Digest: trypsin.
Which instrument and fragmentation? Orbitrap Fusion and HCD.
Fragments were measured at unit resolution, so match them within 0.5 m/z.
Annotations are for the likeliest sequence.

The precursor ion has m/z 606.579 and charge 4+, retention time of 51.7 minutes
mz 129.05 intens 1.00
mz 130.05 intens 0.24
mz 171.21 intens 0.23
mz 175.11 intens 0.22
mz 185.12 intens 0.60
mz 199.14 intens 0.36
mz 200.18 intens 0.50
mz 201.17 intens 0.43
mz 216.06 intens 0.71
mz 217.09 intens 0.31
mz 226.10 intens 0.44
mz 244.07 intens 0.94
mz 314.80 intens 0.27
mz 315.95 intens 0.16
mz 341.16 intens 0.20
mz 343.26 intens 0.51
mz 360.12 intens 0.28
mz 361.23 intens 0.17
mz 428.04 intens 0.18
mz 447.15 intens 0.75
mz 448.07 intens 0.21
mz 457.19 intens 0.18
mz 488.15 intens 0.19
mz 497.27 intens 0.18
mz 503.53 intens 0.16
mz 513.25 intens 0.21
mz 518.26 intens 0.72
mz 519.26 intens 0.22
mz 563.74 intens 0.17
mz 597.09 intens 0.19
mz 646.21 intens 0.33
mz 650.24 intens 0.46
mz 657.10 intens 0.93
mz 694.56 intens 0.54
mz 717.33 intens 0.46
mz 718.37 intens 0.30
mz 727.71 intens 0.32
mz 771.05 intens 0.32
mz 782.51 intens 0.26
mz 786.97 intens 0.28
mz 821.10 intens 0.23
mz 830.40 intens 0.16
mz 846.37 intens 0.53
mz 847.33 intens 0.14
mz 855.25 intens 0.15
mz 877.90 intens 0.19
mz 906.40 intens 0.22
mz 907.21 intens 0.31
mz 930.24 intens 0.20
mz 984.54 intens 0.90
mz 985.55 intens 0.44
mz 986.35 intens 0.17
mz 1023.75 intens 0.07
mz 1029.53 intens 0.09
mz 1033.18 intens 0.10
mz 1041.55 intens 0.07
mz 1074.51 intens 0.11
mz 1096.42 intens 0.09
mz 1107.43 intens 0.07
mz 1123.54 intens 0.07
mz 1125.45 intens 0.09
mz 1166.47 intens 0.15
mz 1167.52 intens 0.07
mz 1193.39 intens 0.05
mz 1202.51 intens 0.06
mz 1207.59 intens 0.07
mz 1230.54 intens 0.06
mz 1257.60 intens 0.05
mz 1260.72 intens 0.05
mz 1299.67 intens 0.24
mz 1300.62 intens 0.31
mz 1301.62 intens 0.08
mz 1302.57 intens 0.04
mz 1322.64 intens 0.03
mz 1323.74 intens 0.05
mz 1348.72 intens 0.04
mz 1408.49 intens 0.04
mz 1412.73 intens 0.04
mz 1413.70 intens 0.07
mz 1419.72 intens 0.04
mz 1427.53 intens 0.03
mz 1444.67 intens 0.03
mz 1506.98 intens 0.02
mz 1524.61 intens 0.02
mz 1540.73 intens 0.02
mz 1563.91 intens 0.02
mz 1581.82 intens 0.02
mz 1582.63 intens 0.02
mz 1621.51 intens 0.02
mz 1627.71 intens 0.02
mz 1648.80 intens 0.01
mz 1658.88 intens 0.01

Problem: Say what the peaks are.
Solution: {"175.11": "y1+ +R", "360.12": "y4+ +GAG", "447.15": "y5+ +S", "518.26": "y6+ +A", "646.21": "y7+ +Q", "717.33": "y8+ +A", "846.37": "y9+ +E", "1074.51": "y11+ +EV", "1202.51": "y12+ +K", "1299.67": "y13+ +P", "650.24": "y13++", "1412.73": "y14+ +L", "1540.73": "y15+ +K", "771.05": "y15++", "877.90": "y17++ +DV", "906.40": "y18++ +G", "984.54": "y20++ +GV", "657.10": "y20+++", "1041.55": "y21++ +L", "694.56": "y21+++", "727.71": "y22+++ +V", "244.07": "b2+ +NE", "343.26": "b3+ +V", "513.25": "b5+ +LG", "1096.42": "b22++", "1125.45": "b23++ +G", "226.10": "b2-H2O+", "1023.75": "b20-H2O++", "216.06": "a2+", "448.07": "y5+ 13C", "519.26": "y6+ 13C", "847.33": "y9+ 13C"}

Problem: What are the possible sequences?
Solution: NEVLGVGDVKLPKEVEAQASGAGR
Conf.: secure